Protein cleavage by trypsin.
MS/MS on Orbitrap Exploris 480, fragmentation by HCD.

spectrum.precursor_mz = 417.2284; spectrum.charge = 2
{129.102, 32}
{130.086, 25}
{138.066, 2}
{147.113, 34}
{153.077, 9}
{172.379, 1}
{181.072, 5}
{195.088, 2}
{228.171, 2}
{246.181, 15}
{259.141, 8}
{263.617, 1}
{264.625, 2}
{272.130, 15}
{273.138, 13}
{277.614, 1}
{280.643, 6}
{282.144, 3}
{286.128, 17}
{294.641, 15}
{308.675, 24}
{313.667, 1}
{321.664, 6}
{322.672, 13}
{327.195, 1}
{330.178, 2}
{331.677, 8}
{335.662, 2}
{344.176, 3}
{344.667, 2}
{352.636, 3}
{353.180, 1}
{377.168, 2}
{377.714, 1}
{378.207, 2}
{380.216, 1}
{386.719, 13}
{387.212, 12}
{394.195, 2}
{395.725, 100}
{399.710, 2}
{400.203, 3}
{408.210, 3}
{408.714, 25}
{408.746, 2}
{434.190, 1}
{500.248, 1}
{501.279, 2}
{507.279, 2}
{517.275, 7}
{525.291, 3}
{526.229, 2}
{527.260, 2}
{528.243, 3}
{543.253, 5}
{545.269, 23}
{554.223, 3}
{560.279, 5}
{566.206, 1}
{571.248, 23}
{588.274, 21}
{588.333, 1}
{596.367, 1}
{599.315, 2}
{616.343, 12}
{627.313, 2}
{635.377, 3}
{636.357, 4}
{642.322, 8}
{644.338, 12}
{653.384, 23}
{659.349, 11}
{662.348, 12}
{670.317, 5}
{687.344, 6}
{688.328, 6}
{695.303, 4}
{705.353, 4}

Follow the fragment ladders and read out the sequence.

Precursor neutral mass is 832.442 Da (m/z 417.2284, charge state 2+).

Beginning at water plus a proton (19.018), read the y ions from the C-terminus:
y1 147.113: +128.095 = K
y2 246.181: +99.068 = V
y 596.367: +350.186 = residues left unassigned
y 653.384: +57.017 = G
What remains between the final y ion and the whole peptide (MH+)? 180.07 = H with the terminal +43.01

The b-ion series, read from the N-terminus, with a start of 1.007 (one proton):
b1 181.072: +180.065 = H with the terminal +43.01
b3 394.195: +213.123 = possibly G + R, or N + V
b5 588.274: +194.079 = possibly G + H
b6 687.344: +99.070 = V
Last b ion to MH+ minus water: 128.09 = K

Joining the ladders at b 394.195 and y 596.367: 156.11 = R

What the steps support is (+43.01)-HGR(194.079 Da)VK; they leave the rest open.

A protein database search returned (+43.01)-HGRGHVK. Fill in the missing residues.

The gap of 194.079 is GH, calculated 194.080.
The peptide's calculated mass is 832.442 Da.

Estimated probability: 0.85
Marked peaks: 129.102: y1-H2O, 130.086: y1-NH3, 147.113: y1, 153.077: a1, 181.072: b1, 228.171: y2-H2O, 246.181: y2, 286.128: b5-NH3^2, 294.641: b5^2, 327.195: y6^2, 335.662: b6-NH3^2, 344.176: b6^2, 377.168: b3-NH3, 394.195: b3, 408.210: internal GRGH, 408.714: parent-NH3^2, 434.190: b4-NH3, 560.279: a5, 571.248: b5-NH3, 588.274: b5, 596.367: y5, 636.357: y6-NH3, 653.384: y6, 659.349: a6, 670.317: b6-NH3, 687.344: b6